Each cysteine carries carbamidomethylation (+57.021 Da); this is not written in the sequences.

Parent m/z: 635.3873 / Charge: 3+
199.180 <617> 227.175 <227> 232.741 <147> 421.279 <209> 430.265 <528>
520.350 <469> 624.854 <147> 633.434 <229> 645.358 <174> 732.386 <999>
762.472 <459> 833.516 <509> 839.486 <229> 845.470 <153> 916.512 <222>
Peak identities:
y7	732.386
a2	199.180
y4	430.265
int PPILV	520.350
y16++	839.486
int PPILVI	633.434
b2	227.175
y9	916.512
b4	421.279
y6	645.358
y8	845.470
Suggested sequence: LLPPILVIEALSNTPSVK, 90%
PTMs: none | Theoretical neutral mass: 1903.1394 Da | Precursor error: +0.4 ppm | Share of listed intensity explained: 76% | Cleavages seen: 7 of 17 | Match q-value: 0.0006 | Neutral mass: 1903.140 Da

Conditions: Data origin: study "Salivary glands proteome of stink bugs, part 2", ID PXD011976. Derived from Nezara viridula. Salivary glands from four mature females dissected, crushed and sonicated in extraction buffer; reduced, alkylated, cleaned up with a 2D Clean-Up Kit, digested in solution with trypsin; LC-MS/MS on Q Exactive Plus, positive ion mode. Sample details: material: salivary glands; sex and stage: mature female; extract: soluble protein extract, trypsin digest. Cleaved with trypsin. MS instrument: Q Exactive Plus.